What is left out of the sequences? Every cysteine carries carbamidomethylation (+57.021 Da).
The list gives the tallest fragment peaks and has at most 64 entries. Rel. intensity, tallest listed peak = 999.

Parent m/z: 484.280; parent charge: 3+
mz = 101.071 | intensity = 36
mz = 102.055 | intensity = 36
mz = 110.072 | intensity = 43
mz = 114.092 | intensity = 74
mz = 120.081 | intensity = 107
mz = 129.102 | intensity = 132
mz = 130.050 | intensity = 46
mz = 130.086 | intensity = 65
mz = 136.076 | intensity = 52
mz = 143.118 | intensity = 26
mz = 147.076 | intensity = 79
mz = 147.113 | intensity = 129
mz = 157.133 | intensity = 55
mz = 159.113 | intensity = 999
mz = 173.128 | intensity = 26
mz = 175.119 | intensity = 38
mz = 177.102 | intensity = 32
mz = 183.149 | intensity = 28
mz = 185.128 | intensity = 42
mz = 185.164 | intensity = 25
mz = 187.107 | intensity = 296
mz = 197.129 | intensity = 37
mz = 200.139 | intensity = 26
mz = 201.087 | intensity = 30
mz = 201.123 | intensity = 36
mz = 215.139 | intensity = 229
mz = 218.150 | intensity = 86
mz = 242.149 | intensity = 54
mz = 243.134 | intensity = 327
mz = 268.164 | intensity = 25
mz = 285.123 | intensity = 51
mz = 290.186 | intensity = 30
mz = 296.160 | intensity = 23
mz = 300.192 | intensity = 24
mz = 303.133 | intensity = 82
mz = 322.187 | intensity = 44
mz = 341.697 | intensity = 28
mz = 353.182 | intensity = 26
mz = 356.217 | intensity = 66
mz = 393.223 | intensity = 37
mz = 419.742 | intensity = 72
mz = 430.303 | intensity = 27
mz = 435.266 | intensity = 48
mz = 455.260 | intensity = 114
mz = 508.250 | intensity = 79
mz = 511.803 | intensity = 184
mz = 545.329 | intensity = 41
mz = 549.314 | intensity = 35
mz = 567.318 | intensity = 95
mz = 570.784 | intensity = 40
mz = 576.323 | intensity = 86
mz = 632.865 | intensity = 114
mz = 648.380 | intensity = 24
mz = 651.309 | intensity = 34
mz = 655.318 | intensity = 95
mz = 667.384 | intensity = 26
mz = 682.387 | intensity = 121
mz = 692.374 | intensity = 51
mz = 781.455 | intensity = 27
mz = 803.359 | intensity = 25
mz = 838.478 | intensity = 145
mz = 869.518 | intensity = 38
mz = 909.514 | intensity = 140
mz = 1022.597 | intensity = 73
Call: SVLELAGVHDVLAK (0.99)
Modified residues: none
Elemental formula: C65H111N17O20
Theoretical neutral mass: 1449.8191 Da
Share of listed intensity explained: 73%
Bond coverage: 11 of 13
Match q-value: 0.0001
Residues the ladder does not order: S1-V2, V11-L12
Identified fragments:
mz = 101.071 | intensity = 36 | label = none
mz = 102.055 | intensity = 36 | label = imm(E)
mz = 110.072 | intensity = 43 | label = imm(H)
mz = 114.092 | intensity = 74 | label = none
mz = 120.081 | intensity = 107 | label = none
mz = 129.102 | intensity = 132 | label = y1-18
mz = 130.050 | intensity = 46 | label = none
mz = 130.086 | intensity = 65 | label = y1-17
mz = 136.076 | intensity = 52 | label = none
mz = 143.118 | intensity = 26 | label = none
mz = 147.076 | intensity = 79 | label = none
mz = 147.113 | intensity = 129 | label = y1
mz = 157.133 | intensity = 55 | label = internal LA-28
mz = 159.113 | intensity = 999 | label = a2
mz = 173.128 | intensity = 26 | label = none
mz = 175.119 | intensity = 38 | label = none
mz = 177.102 | intensity = 32 | label = none
mz = 183.149 | intensity = 28 | label = none
mz = 185.128 | intensity = 42 | label = internal LA
mz = 185.164 | intensity = 25 | label = none
mz = 187.107 | intensity = 296 | label = b2
mz = 197.129 | intensity = 37 | label = none
mz = 200.139 | intensity = 26 | label = y2-18
mz = 201.087 | intensity = 30 | label = none
mz = 201.123 | intensity = 36 | label = y2-17
mz = 215.139 | intensity = 229 | label = internal LE-28
mz = 218.150 | intensity = 86 | label = y2
mz = 242.149 | intensity = 54 | label = internal LAG
mz = 243.134 | intensity = 327 | label = internal LE
mz = 268.164 | intensity = 25 | label = none
mz = 285.123 | intensity = 51 | label = none
mz = 290.186 | intensity = 30 | label = none
mz = 296.160 | intensity = 23 | label = none
mz = 300.192 | intensity = 24 | label = b3
mz = 303.133 | intensity = 82 | label = none
mz = 322.187 | intensity = 44 | label = none
mz = 341.697 | intensity = 28 | label = y6(2+)
mz = 353.182 | intensity = 26 | label = none
mz = 356.217 | intensity = 66 | label = internal LEL
mz = 393.223 | intensity = 37 | label = none
mz = 419.742 | intensity = 72 | label = y8(2+)
mz = 430.303 | intensity = 27 | label = y4
mz = 435.266 | intensity = 48 | label = none
mz = 455.260 | intensity = 114 | label = y9(2+)
mz = 508.250 | intensity = 79 | label = none
mz = 511.803 | intensity = 184 | label = y10(2+)
mz = 545.329 | intensity = 41 | label = y5
mz = 549.314 | intensity = 35 | label = none
mz = 567.318 | intensity = 95 | label = y11-18(2+)
mz = 570.784 | intensity = 40 | label = none
mz = 576.323 | intensity = 86 | label = y11(2+)
mz = 632.865 | intensity = 114 | label = y12(2+)
mz = 648.380 | intensity = 24 | label = none
mz = 651.309 | intensity = 34 | label = none
mz = 655.318 | intensity = 95 | label = none
mz = 667.384 | intensity = 26 | label = none
mz = 682.387 | intensity = 121 | label = y6
mz = 692.374 | intensity = 51 | label = none
mz = 781.455 | intensity = 27 | label = y7
mz = 803.359 | intensity = 25 | label = none
mz = 838.478 | intensity = 145 | label = y8
mz = 869.518 | intensity = 38 | label = none
mz = 909.514 | intensity = 140 | label = y9
mz = 1022.597 | intensity = 73 | label = y10

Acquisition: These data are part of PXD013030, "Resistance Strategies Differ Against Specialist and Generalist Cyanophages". Conditions of this sample: organism: Synechococcus; treatment: cyanophage infection. Digestion was done with trypsin. These are HCD spectra acquired on Q Exactive.